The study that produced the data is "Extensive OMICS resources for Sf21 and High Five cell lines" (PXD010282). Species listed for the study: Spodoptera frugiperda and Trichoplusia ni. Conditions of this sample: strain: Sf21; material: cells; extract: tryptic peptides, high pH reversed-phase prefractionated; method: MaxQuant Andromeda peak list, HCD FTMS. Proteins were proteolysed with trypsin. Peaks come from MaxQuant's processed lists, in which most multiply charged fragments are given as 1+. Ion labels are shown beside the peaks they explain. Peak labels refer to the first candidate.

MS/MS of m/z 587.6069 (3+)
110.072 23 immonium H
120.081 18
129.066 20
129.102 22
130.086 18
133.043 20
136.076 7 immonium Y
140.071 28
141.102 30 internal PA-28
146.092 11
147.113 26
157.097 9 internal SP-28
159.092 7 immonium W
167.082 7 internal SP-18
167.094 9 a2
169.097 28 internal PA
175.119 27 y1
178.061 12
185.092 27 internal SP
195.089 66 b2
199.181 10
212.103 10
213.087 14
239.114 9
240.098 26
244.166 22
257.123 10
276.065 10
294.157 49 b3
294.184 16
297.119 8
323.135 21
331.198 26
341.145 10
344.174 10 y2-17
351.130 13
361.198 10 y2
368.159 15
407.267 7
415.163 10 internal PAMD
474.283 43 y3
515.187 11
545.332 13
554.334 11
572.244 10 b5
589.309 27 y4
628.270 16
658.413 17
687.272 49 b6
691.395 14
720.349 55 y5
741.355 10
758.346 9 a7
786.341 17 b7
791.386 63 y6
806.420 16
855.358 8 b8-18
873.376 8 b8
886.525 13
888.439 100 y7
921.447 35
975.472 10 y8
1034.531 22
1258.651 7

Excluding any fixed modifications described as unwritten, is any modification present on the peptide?
Modifications to report: none.

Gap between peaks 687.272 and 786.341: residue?
Gap of 99.069 observed, consistent with residue mass 99.068 for valine (V).

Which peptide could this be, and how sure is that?
GHVYDDVSPAMDLWR
How sure: 0.99